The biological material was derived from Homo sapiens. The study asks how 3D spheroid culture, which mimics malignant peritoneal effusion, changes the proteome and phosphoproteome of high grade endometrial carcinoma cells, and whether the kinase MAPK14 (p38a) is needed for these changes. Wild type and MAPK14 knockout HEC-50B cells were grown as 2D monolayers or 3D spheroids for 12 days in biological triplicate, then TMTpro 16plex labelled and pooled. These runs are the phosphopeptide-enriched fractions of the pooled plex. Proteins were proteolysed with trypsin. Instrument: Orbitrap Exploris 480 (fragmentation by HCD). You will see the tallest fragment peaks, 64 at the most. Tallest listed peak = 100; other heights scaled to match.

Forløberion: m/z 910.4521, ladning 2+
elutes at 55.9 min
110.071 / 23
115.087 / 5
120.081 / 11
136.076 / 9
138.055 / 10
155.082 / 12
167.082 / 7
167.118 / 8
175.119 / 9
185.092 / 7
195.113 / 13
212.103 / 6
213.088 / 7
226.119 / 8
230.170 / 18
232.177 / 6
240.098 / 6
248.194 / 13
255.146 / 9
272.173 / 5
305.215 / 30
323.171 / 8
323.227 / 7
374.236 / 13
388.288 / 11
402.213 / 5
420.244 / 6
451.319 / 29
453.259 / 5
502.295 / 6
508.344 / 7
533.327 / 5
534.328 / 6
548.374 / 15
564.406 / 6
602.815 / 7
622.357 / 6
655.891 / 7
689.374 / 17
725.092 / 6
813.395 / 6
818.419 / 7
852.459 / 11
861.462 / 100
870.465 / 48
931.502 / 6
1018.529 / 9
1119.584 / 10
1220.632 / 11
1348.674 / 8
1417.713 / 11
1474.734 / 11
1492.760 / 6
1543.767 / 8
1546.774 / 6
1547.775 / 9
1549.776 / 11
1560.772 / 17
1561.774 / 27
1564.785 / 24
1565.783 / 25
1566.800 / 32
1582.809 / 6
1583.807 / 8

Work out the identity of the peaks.
175.12 y1, 272.17 y2, 689.37 y6, 818.42 y7, 931.50 y8, 1018.53 y9, 1119.58 y10, 1220.63 y11, 255.15 y2-NH3, 402.21 y3-NH3, 502.30 b2-H3PO4, 861.46 precursor-H3PO4²⁺, 120.08 immonium F, 305.22 whole tag

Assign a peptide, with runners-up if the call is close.
(tmtpro)-S(ph)QTTSLENGVFPR - 99%

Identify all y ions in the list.
y1, y2, y6, y7, y8, y9, y10 and y11.

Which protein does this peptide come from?
Folliculin-interacting protein 1 (FNIP1, Q8TF40), residues 292 to 304.